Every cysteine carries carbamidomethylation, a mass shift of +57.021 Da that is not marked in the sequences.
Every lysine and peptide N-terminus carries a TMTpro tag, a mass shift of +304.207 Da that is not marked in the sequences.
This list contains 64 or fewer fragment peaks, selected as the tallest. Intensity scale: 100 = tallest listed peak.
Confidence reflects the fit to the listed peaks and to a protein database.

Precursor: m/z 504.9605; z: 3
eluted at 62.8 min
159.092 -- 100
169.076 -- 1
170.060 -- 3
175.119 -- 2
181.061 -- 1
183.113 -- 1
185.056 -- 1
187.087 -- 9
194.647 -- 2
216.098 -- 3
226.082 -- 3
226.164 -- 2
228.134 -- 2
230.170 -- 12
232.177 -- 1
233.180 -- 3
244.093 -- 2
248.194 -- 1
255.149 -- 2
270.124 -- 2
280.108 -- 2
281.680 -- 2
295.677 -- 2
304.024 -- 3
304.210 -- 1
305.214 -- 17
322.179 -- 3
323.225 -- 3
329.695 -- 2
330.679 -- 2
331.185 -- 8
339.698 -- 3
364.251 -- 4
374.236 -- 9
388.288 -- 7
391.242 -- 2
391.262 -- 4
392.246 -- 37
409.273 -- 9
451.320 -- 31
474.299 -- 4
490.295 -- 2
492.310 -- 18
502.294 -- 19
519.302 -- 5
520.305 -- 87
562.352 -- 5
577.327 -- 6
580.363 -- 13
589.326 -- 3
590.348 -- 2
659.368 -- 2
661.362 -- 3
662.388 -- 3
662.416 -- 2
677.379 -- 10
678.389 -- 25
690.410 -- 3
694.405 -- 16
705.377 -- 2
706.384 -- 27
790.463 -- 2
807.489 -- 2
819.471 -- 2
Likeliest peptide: SQWLNEK
Reliability: very strong, 99%
PTMs: only the fixed ones
Formula: C56[13C]14H111N13[15N]4O19
Precursor mass error: +0.2 ppm
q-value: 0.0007
Observed mass: 1511.860 Da
Residues the ladder does not order: none
Annotated peaks:
- imm(W), 159.092
- b2, 520.305
- b1, 392.246
- y1, 451.320
- b3, 706.384
- a3, 678.389
- b2-H2O, 502.294
- a2, 492.310
- whole tag, 305.214
- y3, 694.405
- y2, 580.363
- y3-NH3, 677.379
- y2-H2O, 562.352
- a1, 364.251
- int(NE-CO), 216.098
- int(NE-H2O), 226.082
- int(LN), 228.134
- y2-H2O^2, 281.680
- y4-NH3, 790.463
- int(NE), 244.093
- y4, 807.489
- y1^2, 226.164
- b4, 819.471

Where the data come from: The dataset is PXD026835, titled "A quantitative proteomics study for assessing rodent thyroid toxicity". The material is from Rattus norvegicus. Sample details: strain: Wistar (RjHan:WI), male; material: liver; fraction: 2. Protein cleavage by trypsin. Instrument: Q Exactive HF; fragmentation: HCD.